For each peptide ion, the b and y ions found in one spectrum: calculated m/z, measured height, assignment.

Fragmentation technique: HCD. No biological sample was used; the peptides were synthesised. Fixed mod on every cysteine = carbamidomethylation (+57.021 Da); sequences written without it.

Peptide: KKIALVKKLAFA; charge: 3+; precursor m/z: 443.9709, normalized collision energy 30
129.102 999 b2++
237.123 370 y2
257.197 130 b2
277.705 40 b5++
308.160 20 y3
327.239 30 b6++
339.221 60 y6++
370.281 100 b3
388.755 100 y7++
441.318 160 b4
445.297 60 y8++
455.334 30 b8++
480.816 110 y9++
511.876 50 b9++
537.358 360 y10++
547.395 230 b10++
549.340 160 y5
554.402 220 b5
601.405 549 y11++
620.929 130 b11++
653.471 160 b6
677.434 300 y6
776.503 80 y7
781.566 20 b7
889.587 40 y8
960.624 40 y9

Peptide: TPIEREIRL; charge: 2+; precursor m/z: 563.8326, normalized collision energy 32
132.102 64 y1
199.108 193 b2
288.203 580 y2
312.192 97 b3
343.719 387 y5++
401.287 999 y3
408.240 97 y6++
441.234 97 b4
464.782 64 y7++
498.285 580 b8++
513.309 354 y8++
530.330 161 y4
597.336 129 b5
686.431 64 y5
726.378 806 b6
839.462 129 b7

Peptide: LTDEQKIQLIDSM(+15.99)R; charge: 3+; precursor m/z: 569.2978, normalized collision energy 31
175.119 50 y1
215.139 519 b2
319.152 40 y5++
322.154 20 y2
330.166 40 b3
409.186 310 y3
459.209 30 b4
478.756 80 b8++
496.266 20 y8++
524.213 589 y4
535.298 20 b9++
560.313 210 y9++
587.267 70 b5
624.342 140 y10++
637.297 450 y5
688.864 190 y11++
715.362 250 b6
746.377 999 y12++
750.381 350 y6
766.387 30 b13++
796.901 769 y13++
828.446 90 b7
878.440 360 y7
956.505 120 b8
991.524 250 y8
1069.589 60 b9
1119.619 70 y9

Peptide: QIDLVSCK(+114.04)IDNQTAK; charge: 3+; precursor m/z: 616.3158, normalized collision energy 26
147.113 290 y1
218.150 70 y2
242.150 150 b2
319.198 70 y3
357.177 50 b3
470.261 50 b4
561.299 190 y5
569.329 60 b5
596.293 250 y9++
639.809 999 y10++
676.326 679 y6
689.343 669 y11++
745.885 190 y12++
789.410 390 y7
803.399 679 y13++
816.392 100 b7
859.941 70 y14++
1031.548 170 y8
1278.611 90 y10

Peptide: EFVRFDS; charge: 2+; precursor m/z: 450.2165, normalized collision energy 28
106.050 585 y1
221.077 192 y2
277.118 111 b2
312.161 40 y5++
368.145 91 y3
385.695 61 y6++
524.246 999 y4
532.288 30 b4
623.315 827 y5
679.356 30 b5
770.383 101 y6
794.383 81 b6

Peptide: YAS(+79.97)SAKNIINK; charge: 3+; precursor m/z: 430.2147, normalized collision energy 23
147.113 410 y1
235.108 360 b2
244.166 60 y4++
261.156 290 y2
344.639 60 b6++
365.235 60 y6++
374.240 440 y3
400.753 60 y7++
401.660 50 b7++
444.269 160 y8++
487.324 160 y4
527.768 999 y9++
563.287 480 y10++
601.367 250 y5
802.313 110 b7
915.397 100 b8

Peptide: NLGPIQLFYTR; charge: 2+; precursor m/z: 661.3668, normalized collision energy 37
175.119 200 y1
228.134 609 b2
276.167 120 y2
285.156 90 b3
439.230 240 y3
519.293 60 y8++
586.298 519 y4
699.382 619 y5
827.441 869 y6
940.525 250 y7
1037.578 629 y8
1094.599 999 y9

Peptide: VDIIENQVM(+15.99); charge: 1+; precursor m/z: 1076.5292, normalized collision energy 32
166.053 390 y1
215.103 90 b2
265.122 589 y2
328.187 999 b3
393.180 110 y3
441.271 330 b4
507.223 170 y4
570.313 180 b5
636.266 40 y5
684.356 190 b6
812.415 350 b7

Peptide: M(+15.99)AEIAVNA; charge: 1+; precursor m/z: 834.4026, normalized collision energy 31
204.098 80 y2
219.080 809 b2
303.166 70 y3
348.122 999 b3
461.206 320 b4
532.244 609 b5
631.312 160 b6

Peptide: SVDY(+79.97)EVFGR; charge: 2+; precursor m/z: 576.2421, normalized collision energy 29
175.119 40 y1
187.108 180 b2
232.140 150 y2
302.135 60 b3
379.209 210 y3
478.277 120 y4
483.192 100 y7++
532.726 60 y8++
545.164 30 b4
607.320 140 y5
674.207 40 b5
850.349 200 y6
965.376 999 y7

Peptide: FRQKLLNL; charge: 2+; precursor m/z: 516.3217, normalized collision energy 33
132.102 105 y1
246.145 526 y2
304.177 158 b2
337.211 289 b5++
359.229 53 y3
393.753 500 b6++
432.235 79 b3
450.774 289 b7++
560.330 447 b4
673.414 605 b5
786.498 999 b6
900.541 105 b7

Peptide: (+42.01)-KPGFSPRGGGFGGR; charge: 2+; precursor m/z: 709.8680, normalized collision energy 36
171.113 150 b1
175.119 310 y1
232.140 20 y2
268.166 90 b2
289.162 50 y3
325.187 30 b3
430.728 160 y9++
436.230 30 y4
472.255 50 b4
474.244 60 y10++
493.252 30 y5
547.778 30 y11++
550.273 60 y6
559.287 30 b5
576.289 20 y12++
607.295 430 y7
624.815 999 y13++
656.340 10 b6
812.441 20 b7
860.449 30 y9
869.463 10 b8
947.481 20 y10
1151.570 10 y12
1187.596 10 b12
1244.617 60 b13
1248.623 20 y13

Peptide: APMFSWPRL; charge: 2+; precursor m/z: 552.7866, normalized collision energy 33
132.102 20 y1
169.097 240 b2
288.203 10 y2
300.138 100 b3
385.256 210 y3
447.206 40 b4
517.268 340 y8++
534.238 10 b5
571.335 170 y4
658.367 689 y5
805.436 999 y6
936.476 799 y7
1033.529 70 y8